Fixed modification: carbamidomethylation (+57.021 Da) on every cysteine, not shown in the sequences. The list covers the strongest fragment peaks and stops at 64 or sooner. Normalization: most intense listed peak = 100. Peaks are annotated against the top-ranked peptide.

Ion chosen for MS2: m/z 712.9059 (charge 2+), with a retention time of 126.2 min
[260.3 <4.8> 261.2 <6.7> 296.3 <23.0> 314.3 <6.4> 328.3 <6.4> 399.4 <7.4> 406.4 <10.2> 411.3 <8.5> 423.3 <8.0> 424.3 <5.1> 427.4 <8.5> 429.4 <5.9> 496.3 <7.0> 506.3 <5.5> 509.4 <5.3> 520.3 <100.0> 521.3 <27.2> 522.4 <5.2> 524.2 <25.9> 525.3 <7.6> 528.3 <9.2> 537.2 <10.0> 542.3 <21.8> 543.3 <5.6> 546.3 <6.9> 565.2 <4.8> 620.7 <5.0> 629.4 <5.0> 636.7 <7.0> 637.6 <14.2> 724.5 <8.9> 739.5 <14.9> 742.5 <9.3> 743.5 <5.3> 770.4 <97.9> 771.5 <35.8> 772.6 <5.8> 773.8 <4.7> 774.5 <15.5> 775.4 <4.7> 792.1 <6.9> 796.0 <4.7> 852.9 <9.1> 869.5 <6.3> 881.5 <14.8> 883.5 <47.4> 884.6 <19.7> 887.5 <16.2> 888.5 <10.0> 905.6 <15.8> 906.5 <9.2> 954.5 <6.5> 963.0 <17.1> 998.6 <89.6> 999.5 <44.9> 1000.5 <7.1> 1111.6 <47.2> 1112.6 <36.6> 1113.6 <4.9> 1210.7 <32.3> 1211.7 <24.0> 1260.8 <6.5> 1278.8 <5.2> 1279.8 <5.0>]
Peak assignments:
260.3  y2
423.3  y3
520.3  y4
770.4  y6
883.5  y7
998.6  y8
1111.6  y9
1210.7  y10
314.3  b3
427.4  b4
542.3  b5
742.5  b7
905.6  b8
1278.8  b11
296.3  b3-H2O
524.2  b5-H2O
637.6  b6-H2O
724.5  b7-H2O
887.5  b8-H2O
1260.8  b11-H2O
399.4  a4
521.3  y4 M+1
543.3  b5 M+1
743.5  b7 M+1
771.5  y6 M+1
884.6  y7 M+1
888.5  b8-H2O M+1
906.5  b8 M+1
999.5  y8 M+1
1112.6  y9 M+1
1211.7  y10 M+1
1279.8  b11 M+1
Candidate sequences:
#1 ITVLDLSYPYLK | 0.99
PTMs: none
Chemical formula: C69H109N13O19
Calculated monoisotopic mass: 1423.7963 Da
Precursor error: +0.7 ppm
Matched intensity: 77%
Cleavages seen: 10 of 11
Precursor neutral mass: 1423.797 Da

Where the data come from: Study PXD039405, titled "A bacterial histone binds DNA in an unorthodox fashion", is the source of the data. Experimental condition: organism: Bdellovibrio bacteriovorus; material: cells; extract: sucrose gradient top fraction (soluble cytosolic proteins); method: LTQ Orbitrap Velos, CID, 120 min stepped gradient. The protein sample was treated with trypsin for digestion. Fragmentation was done with CID. Low-resolution MS/MS; allow 0.5 m/z on fragment masses.